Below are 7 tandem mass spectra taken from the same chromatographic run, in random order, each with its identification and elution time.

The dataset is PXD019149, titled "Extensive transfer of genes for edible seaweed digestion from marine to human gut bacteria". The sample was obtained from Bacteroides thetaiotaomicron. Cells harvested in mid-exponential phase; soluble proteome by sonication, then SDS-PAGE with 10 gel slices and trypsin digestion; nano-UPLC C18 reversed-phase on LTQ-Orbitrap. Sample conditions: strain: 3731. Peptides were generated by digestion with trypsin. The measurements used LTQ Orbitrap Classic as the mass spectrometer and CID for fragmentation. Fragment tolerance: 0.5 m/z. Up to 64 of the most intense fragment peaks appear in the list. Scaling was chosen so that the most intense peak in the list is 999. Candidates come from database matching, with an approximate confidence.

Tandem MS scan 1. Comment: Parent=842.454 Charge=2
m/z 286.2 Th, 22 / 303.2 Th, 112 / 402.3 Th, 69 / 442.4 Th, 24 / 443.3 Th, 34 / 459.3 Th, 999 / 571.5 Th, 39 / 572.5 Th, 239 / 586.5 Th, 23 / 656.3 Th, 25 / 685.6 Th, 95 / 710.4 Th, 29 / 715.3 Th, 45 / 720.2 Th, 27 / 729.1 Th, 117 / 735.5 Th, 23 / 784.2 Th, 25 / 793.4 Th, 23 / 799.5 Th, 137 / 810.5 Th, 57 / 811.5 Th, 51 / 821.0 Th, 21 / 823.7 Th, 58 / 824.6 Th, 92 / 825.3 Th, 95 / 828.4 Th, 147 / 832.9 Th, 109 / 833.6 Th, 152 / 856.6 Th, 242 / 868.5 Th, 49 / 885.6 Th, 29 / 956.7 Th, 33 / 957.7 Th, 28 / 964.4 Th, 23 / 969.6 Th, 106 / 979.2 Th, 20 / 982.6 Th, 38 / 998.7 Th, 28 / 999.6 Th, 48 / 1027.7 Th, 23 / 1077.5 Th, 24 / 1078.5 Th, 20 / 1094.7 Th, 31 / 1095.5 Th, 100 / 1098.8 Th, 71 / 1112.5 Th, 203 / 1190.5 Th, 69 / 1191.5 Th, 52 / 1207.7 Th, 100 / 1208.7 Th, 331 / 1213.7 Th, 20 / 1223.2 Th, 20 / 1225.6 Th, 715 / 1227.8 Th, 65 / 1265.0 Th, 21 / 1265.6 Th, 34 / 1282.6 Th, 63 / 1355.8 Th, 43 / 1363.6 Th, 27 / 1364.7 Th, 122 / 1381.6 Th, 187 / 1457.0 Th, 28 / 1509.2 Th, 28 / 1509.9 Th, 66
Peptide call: NLTQEELGNLIGVQR - 99%
Annotation:
* 286.2 = y2-NH3
* 303.2 = y2
* 402.3 = y3
* 442.4 = y4-NH3
* 459.3 = y4
* 572.5 = y5
* 586.5 = b5
* 685.6 = y6
* 715.3 = b6
* 729.1 = y13²⁺
* 799.5 = y7
* 810.5 = b7-H2O
* 828.4 = b7
* 833.6 = precursor-H2O²⁺
* 856.6 = y8
* 868.5 = b8-NH3
* 885.6 = b8
* 969.6 = y9
* 982.6 = b9-NH3
* 999.6 = b9
* 1094.7 = b10-H2O
* 1095.5 = b10-NH3
* 1098.8 = y10
* 1112.5 = b10
* 1207.7 = b11-H2O
* 1208.7 = b11-NH3
* 1225.6 = b11
* 1227.8 = y11
* 1265.6 = b12-NH3
* 1282.6 = b12
* 1355.8 = y12
* 1363.6 = b13-H2O
* 1364.7 = b13-NH3
* 1381.6 = b13
* 1457.0 = y13
* 1509.9 = b14
Elution time: 65.8 minutes

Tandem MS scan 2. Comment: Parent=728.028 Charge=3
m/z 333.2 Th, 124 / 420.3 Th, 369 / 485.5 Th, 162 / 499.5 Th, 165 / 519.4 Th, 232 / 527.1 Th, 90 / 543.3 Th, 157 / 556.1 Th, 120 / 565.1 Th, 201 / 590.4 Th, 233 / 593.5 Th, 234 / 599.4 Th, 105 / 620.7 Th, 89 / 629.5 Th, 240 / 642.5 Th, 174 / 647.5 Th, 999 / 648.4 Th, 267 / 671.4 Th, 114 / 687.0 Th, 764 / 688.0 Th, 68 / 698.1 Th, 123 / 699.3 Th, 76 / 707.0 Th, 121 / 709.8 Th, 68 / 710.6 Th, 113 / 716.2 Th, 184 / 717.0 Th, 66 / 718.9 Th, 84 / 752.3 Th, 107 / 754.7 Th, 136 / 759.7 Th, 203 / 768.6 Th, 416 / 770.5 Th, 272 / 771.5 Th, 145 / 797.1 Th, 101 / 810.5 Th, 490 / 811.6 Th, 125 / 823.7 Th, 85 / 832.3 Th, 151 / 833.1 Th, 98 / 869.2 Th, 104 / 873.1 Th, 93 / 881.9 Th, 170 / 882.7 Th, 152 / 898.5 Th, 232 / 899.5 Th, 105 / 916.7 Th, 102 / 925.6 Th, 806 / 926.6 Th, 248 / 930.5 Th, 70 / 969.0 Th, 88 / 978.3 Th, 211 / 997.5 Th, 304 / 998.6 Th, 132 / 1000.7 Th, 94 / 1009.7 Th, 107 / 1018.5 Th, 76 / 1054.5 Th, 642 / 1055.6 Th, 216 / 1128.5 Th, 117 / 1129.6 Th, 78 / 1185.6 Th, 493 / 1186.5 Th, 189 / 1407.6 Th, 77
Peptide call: VKEGDLQQVMEDYGAVSSVK - 99%
Annotation:
* 333.2 = y3
* 420.3 = y4
* 499.5 = b9²⁺
* 519.4 = y5
* 556.1 = b10-H2O²⁺
* 565.1 = b10²⁺
* 590.4 = y6
* 593.5 = y11²⁺
* 629.5 = b11²⁺
* 642.5 = b6
* 647.5 = y7
* 648.4 = y7 isotope
* 687.0 = b12²⁺
* 707.0 = y13²⁺
* 768.6 = b13²⁺
* 770.5 = b7
* 771.5 = b7 isotope
* 797.1 = b14²⁺
* 810.5 = y8
* 811.6 = y8 isotope
* 823.7 = b15-H2O²⁺
* 832.3 = b15²⁺
* 873.1 = b16-H2O²⁺
* 881.9 = b16²⁺
* 898.5 = b8
* 899.5 = b8 isotope
* 916.7 = b17-H2O²⁺
* 925.6 = y9
* 926.6 = y9 isotope
* 969.0 = b18²⁺ or y18-H2O²⁺
* 978.3 = y18²⁺
* 997.5 = b9
* 998.6 = b9 isotope
* 1009.7 = b19-H2O²⁺
* 1018.5 = b19²⁺
* 1054.5 = y10
* 1055.6 = y10 isotope
* 1128.5 = b10
* 1129.6 = b10 isotope
* 1185.6 = y11
* 1186.5 = y11 isotope
Elution time: 64.9 minutes

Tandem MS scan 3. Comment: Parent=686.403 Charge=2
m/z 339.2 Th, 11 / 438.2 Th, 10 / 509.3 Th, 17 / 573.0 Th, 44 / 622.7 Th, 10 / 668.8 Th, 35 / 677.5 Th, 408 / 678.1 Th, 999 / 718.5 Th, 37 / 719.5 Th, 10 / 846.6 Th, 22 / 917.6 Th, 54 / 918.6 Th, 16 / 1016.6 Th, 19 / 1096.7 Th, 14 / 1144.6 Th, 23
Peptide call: QVGAVAKPVFVEK - 99%
Annotation:
* 339.2 = b4-NH3
* 573.0 = y11²⁺
* 677.5 = precursor-H2O²⁺
* 718.5 = y6
* 719.5 = y6 isotope
* 846.6 = y7
* 917.6 = y8
* 918.6 = y8 isotope
* 1016.6 = y9
* 1096.7 = b11
* 1144.6 = y11
Elution time: 36.0 minutes

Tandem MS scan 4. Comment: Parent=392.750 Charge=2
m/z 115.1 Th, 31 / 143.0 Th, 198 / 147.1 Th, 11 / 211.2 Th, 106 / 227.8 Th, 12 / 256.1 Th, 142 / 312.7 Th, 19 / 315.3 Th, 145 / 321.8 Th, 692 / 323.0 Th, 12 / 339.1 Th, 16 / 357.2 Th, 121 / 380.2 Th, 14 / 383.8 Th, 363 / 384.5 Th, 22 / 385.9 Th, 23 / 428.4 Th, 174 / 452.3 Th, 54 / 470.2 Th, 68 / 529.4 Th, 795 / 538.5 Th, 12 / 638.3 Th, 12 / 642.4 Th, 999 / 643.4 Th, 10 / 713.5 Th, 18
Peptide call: AAITIPAK - 99%
Annotation:
* 115.1 = a2
* 143.0 = b2
* 147.1 = y1
* 256.1 = b3
* 315.3 = y3
* 321.8 = y6²⁺
* 357.2 = b4
* 383.8 = precursor-H2O²⁺
* 428.4 = y4
* 452.3 = b5-H2O
* 470.2 = b5
* 529.4 = y5
* 642.4 = y6
* 643.4 = y6 isotope
Elution time: 30.3 minutes

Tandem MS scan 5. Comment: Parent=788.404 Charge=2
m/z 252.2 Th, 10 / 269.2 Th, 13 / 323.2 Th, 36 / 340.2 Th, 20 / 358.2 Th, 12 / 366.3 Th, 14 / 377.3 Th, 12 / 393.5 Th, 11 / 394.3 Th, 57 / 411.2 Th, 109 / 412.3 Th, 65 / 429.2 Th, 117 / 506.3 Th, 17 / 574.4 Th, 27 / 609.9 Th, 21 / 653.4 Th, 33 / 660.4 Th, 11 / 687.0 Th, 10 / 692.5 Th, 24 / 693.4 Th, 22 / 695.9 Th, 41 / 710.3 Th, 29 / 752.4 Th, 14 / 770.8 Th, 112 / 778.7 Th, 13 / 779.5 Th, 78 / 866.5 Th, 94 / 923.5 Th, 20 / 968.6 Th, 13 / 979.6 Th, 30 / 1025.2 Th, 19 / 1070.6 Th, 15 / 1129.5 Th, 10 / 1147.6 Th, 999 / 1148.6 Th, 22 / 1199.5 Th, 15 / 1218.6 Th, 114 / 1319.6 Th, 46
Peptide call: ANATAPAINVFETEK - 99%
Annotation:
* 340.2 = b4-H2O
* 358.2 = b4
* 411.2 = b5-H2O
* 429.2 = b5
* 506.3 = y4
* 574.4 = y10²⁺
* 609.9 = y11²⁺
* 653.4 = y5
* 692.5 = b8-H2O
* 695.9 = y13²⁺
* 710.3 = b8
* 752.4 = y6
* 779.5 = precursor-H2O²⁺
* 866.5 = y7
* 923.5 = b10
* 979.6 = y8
* 1070.6 = b11
* 1147.6 = y10
* 1148.6 = y10 isotope
* 1218.6 = y11
* 1319.6 = y12
Elution time: 53.1 minutes

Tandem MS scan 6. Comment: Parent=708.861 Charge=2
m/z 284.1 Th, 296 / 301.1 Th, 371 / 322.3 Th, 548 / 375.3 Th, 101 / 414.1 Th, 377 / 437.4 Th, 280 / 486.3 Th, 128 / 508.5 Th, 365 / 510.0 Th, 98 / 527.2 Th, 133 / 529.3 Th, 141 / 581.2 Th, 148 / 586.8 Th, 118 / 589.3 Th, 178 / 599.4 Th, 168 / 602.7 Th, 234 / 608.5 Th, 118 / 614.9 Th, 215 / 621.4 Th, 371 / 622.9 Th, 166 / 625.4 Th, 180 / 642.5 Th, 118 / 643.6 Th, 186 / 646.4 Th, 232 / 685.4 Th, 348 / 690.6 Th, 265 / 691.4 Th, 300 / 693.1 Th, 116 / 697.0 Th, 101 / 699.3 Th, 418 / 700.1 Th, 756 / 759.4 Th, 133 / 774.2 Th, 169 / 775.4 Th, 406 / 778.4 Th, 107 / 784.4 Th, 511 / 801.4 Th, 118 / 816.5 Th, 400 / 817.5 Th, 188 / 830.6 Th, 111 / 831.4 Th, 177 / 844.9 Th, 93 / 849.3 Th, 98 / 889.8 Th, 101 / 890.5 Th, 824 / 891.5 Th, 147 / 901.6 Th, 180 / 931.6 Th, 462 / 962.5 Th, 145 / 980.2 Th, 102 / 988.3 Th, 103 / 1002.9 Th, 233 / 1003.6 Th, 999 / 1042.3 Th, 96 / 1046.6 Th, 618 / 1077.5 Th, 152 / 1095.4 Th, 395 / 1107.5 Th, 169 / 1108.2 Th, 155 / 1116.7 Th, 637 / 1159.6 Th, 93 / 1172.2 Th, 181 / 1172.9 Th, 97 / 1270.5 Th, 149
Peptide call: IGSIDFYLADFR - 99%
Annotation:
* 322.3 = y2
* 437.4 = y3
* 486.3 = b5
* 508.5 = y4
* 621.4 = y5
* 700.1 = precursor-H2O²⁺
* 778.4 = b7-H2O
* 784.4 = y6
* 931.6 = y7
* 962.5 = b9-H2O
* 1046.6 = y8
* 1077.5 = b10-H2O
* 1095.4 = b10
* 1159.6 = y9
Elution time: 75.5 minutes

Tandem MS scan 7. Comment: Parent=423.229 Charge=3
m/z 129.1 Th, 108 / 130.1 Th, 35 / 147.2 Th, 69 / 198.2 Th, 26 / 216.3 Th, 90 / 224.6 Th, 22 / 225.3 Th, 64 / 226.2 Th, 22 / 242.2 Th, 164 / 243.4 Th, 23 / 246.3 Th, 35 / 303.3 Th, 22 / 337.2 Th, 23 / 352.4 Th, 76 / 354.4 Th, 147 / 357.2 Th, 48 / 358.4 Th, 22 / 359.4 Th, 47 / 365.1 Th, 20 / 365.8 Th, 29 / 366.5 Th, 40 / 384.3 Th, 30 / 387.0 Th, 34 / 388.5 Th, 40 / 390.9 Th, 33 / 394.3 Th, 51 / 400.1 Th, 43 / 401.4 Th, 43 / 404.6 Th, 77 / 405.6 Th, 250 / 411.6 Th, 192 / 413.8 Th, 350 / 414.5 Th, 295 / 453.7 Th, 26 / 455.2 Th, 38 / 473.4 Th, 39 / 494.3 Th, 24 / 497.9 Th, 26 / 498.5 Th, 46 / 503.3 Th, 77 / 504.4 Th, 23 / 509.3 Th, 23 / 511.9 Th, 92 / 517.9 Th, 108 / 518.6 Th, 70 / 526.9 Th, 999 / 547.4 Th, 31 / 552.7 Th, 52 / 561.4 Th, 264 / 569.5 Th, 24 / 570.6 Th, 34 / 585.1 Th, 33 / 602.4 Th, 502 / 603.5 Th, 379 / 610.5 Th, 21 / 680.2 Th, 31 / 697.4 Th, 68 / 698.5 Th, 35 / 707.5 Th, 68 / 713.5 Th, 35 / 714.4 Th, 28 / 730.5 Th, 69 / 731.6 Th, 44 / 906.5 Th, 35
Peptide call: SKGSSNPHNLVK - 99%
Annotation:
* 129.1 = y1-H2O
* 147.2 = y1
* 198.2 = b2-H2O
* 216.3 = b2
* 246.3 = y2
* 354.4 = y6²⁺
* 359.4 = y3
* 411.6 = y7²⁺
* 473.4 = y4
* 498.5 = y9²⁺
* 511.9 = b10²⁺
* 517.9 = y10-H2O²⁺
* 526.9 = y10²⁺
* 561.4 = b6 or b11²⁺
* 610.5 = y5
* 707.5 = y6
Elution time: 24.5 minutes